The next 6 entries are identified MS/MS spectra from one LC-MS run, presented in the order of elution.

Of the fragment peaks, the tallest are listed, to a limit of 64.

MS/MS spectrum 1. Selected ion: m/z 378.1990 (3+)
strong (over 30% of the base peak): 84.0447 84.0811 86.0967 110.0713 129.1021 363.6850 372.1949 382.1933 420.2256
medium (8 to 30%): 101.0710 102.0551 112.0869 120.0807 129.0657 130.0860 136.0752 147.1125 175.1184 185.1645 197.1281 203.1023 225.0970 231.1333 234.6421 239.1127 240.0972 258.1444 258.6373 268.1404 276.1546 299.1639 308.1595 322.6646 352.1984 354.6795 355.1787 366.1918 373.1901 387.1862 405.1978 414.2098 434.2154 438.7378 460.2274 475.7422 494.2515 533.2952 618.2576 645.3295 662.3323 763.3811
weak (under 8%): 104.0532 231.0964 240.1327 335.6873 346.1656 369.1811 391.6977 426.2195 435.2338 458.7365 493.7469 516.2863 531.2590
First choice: QQITEKEEK 0.99
Intensity explained: 59% | Backbone bonds with an ion: 7 of 8 | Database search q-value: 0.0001 | Stretches of unproven order: none
Marked peaks:
147.1125: y1
276.1546: y2
405.1978: y3
203.1023: y3 2+
533.2952: y4
662.3323: y5
763.3811: y6
382.1933: y6 2+
438.7378: y7 2+
493.7469: b8 2+
129.1021: y1-H2O
130.0860: y1-NH3
258.1444: y2-H2O
387.1862: y3-H2O
258.6373: y4-NH3 2+
322.6646: y5-H2O 2+
373.1901: y6-H2O 2+
494.2515: y8-NH3 2+
239.1127: b2-H2O
240.0972: b2-NH3
352.1984: b3-H2O
101.0710: a1
372.1949: precursor-H2O 3+
84.0447: imm E-H2O
84.0811: imm K-NH3
86.0967: imm L/I
102.0551: imm E

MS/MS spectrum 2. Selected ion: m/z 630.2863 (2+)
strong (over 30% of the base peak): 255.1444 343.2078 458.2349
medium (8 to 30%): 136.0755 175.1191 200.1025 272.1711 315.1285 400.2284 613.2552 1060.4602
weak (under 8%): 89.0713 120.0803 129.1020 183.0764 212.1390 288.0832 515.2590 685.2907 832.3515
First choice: AQDLFGDDHNK 0.90
Intensity explained: 17% | Backbone bonds with an ion: 4 of 10 | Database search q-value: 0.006 | Stretches of unproven order: A1-Q2, G6-K11
Marked peaks:
685.2907: y6
832.3515: y7
1060.4602: y9
200.1025: b2
315.1285: b3
129.1020: y1-H2O
183.0764: b2-NH3
120.0803: imm F

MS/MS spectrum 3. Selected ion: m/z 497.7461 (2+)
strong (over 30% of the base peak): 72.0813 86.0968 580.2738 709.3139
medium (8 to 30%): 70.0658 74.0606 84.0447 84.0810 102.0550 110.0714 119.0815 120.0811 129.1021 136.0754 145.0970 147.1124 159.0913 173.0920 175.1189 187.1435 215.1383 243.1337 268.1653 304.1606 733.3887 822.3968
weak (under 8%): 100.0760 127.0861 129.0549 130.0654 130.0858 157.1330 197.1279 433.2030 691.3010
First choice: ATLEFEER 0.99
Intensity explained: 68% | Backbone bonds with an ion: 6 of 7 | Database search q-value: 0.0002 | Stretches of unproven order: A1-T2
Marked peaks:
175.1189: y1
304.1606: y2
433.2030: y3
580.2738: y4
709.3139: y5
822.3968: y6
173.0920: b2
691.3010: y5-H2O
268.1653: b3-H2O
145.0970: a2
187.1435: int. TL-CO
197.1279: int. TL-H2O
215.1383: int. TL
243.1337: int. LE
74.0606: imm T
84.0447: imm E-H2O
86.0968: imm L/I
102.0550: imm E
120.0811: imm F

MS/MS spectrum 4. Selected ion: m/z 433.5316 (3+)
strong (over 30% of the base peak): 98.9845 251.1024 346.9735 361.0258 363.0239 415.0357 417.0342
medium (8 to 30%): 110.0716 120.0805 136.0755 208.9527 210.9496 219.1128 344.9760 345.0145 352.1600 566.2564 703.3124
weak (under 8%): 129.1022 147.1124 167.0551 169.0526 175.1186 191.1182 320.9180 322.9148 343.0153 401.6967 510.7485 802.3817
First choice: DYAFVHFEDR 0.99
Intensity explained: 23% | Backbone bonds with an ion: 5 of 9 | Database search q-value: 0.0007 | Stretches of unproven order: D1-Y2, A3-F4, F7-D9
Marked peaks:
175.1186: y1
566.2564: y4
703.3124: y5
352.1600: y5 2+
802.3817: y6
401.6967: y6 2+
510.7485: y8 2+
251.1024: a2
110.0716: imm H
120.0805: imm F
136.0755: imm Y

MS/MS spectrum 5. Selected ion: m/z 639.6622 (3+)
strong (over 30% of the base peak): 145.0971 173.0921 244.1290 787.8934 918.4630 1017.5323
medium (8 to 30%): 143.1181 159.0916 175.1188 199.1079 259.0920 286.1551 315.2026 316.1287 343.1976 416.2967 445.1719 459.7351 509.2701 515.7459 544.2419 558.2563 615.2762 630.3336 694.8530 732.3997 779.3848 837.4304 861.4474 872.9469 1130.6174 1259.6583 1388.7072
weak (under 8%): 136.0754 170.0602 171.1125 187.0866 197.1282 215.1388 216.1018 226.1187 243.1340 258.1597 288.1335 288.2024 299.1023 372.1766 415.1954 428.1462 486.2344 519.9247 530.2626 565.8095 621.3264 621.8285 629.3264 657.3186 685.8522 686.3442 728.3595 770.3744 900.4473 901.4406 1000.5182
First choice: TAAVWEEIVGESNDKLR 0.99
Intensity explained: 90% | Backbone bonds with an ion: 13 of 16 | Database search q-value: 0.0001 | Stretches of unproven order: T1-A2, S12-D14
Marked peaks:
175.1188: y1
288.2024: y2
416.2967: y3
732.3997: y6
861.4474: y7
918.4630: y8
459.7351: y8 2+
1017.5323: y9
509.2701: y9 2+
1130.6174: y10
565.8095: y10 2+
1259.6583: y11
630.3336: y11 2+
1388.7072: y12
694.8530: y12 2+
787.8934: y13 2+
837.4304: y14 2+
872.9469: y15 2+
173.0921: b2
244.1290: b3
343.1976: b4
900.4473: b8
901.4406: y8-NH3
621.3264: y11-H2O 2+
685.8522: y12-H2O 2+
686.3442: y12-NH3 2+
779.3848: y13-NH3 2+
226.1187: b3-H2O
145.0971: a2
315.2026: a4
143.1181: int. AV-CO
171.1125: int. AV
215.1388: int. EI-CO
243.1340: int. EI
258.1597: int. VW-CO
259.0920: int. EE
286.1551: int. VW
288.1335: int. WE-CO
316.1287: int. WE
372.1766: int. EEI
415.1954: int. VWE
445.1719: int. WEE
486.2344: int. AVWE
544.2419: int. VWEE
558.2563: int. WEEI
159.0916: imm W
621.8285: y11-H2O 2+ isotope

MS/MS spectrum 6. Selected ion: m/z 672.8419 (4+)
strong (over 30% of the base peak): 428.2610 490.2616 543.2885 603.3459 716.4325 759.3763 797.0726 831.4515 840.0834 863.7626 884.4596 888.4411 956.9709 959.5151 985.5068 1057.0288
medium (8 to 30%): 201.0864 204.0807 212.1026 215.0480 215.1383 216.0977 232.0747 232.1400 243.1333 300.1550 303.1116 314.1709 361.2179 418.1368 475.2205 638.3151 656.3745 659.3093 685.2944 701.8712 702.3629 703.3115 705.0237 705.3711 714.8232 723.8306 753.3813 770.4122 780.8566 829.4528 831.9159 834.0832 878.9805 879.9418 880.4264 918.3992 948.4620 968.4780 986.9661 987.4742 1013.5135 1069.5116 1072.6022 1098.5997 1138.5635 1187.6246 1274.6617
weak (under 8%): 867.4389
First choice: VAELYSIHNSGDKSDIQDLLESVR 0.99
Intensity explained: 57% | Backbone bonds with an ion: 17 of 23 | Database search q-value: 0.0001 | Stretches of unproven order: N9-K13, S22-R24
Marked peaks:
361.2179: y3
490.2616: y4
603.3459: y5
716.4325: y6
831.4515: y7
959.5151: y8
1072.6022: y9
1187.6246: y10
1274.6617: y11
888.4411: y16 2+
956.9709: y17 2+
638.3151: y17 3+
1013.5135: y18 2+
1057.0288: y19 2+
705.0237: y19 3+
1138.5635: y20 2+
759.3763: y20 3+
797.0726: y21 3+
840.0834: y22 3+
863.7626: y23 3+
300.1550: b3
986.9661: b18 2+
948.4620: y17-NH3 2+
201.0864: int. AE
215.1383: int. EL-CO
243.1333: int. EL
314.1709: int. AEL
987.4742: b18 2+ isotope

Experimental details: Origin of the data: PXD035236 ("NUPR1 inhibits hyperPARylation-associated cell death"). Biological source: Homo sapiens. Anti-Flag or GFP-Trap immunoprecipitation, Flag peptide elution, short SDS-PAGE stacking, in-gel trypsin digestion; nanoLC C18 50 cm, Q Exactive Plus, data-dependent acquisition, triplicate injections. Sample conditions: strain: MiaPaCa-2; material: cell lysate immunoprecipitate; genotype: Flag-NUPR1 overexpression; treatment: control (complete DMEM); time: 24 h; extract: anti-Flag immunoprecipitation. The proteins were cleaved with trypsin. Setup: Q Exactive Plus, HCD.